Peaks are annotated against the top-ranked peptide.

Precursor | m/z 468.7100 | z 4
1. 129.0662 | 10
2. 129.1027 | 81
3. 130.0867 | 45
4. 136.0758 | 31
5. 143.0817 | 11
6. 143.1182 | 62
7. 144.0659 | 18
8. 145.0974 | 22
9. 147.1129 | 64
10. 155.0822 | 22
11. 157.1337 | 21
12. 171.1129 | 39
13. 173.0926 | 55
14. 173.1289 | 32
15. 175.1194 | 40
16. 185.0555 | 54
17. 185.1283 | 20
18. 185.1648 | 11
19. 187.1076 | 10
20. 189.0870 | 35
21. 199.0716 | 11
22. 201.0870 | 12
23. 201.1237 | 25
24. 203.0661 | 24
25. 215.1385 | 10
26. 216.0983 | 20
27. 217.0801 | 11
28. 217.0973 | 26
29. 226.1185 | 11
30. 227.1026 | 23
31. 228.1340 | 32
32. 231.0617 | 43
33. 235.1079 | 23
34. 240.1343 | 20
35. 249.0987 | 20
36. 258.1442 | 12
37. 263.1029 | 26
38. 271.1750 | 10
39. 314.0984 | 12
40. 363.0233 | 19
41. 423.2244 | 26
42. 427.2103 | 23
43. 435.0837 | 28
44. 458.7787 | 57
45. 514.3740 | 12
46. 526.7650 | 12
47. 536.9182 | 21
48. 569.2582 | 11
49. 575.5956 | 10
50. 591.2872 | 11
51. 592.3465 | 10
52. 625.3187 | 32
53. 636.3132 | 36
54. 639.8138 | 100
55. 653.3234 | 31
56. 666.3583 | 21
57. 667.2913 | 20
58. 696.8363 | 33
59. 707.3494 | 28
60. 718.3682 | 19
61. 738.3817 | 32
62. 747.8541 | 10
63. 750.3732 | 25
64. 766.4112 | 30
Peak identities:
147.1129	y1
423.2244	y3
667.2913	y5
526.7650	y8^2
591.2872	y9^2
639.8138	y10^2
747.8541	y12^2
263.1029	b2
129.1027	y1-H2O
130.0867	y1-NH3
258.1442	y2-H2O
235.1079	a2
Assignment: FDDTN[+0.9840]PEKEKEDFEK - 0.98
Matched intensity: 25%; Bond coverage: 8 of 14; Taxon: Homo sapiens; Measured neutral mass: 1870.811 Da; Order not fixed by the main ion series: F1-D2, T4-N5, K8-K10, E11-D12, F13-E14

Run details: Organism: Homo sapiens. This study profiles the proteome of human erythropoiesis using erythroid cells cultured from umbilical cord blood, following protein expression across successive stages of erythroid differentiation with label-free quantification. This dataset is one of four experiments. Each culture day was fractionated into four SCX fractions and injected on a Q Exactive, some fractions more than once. The sample: material: erythroid cells differentiated from umbilical cord blood; fraction: SCX fraction 2; method: label-free, Q Exactive. Enzymatic digestion was performed using trypsin. Peptide fragmentation: HCD.